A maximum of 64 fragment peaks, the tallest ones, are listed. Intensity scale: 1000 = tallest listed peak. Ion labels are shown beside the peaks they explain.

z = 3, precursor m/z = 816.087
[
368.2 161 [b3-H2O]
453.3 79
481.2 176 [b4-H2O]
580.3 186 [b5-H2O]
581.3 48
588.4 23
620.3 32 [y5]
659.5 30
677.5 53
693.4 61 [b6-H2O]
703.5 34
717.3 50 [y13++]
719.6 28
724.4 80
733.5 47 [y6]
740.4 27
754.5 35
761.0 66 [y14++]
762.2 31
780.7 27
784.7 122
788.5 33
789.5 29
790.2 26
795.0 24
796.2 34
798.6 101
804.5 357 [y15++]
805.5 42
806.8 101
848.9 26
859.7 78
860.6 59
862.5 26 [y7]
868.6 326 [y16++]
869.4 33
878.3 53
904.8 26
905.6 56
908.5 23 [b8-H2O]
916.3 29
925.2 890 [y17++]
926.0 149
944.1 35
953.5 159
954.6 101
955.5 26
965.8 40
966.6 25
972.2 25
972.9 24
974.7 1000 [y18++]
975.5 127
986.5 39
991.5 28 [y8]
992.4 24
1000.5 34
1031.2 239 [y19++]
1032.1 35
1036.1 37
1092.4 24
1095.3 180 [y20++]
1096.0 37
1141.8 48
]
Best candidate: EQQIVIQSSGGLSKEEIENMVK
Assignment confidence: very high
Alternative assignments: none found
Calculated mass: 2445.2421 Da
Explained intensity: 62%
Cleavages seen: 12 of 21
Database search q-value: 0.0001
Order not fixed by the main ion series: E1-Q2, G10-K14, E18-K22

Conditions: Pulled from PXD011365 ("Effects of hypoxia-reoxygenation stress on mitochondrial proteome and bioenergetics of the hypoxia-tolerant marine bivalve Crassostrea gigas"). The sample was taken from Magallana gigas. Experimental condition: material: gill mitochondria; extract: phosphoprotein-enriched mitochondrial proteins. enzyme=trypsin. Fragment tolerance: 0.5 m/z.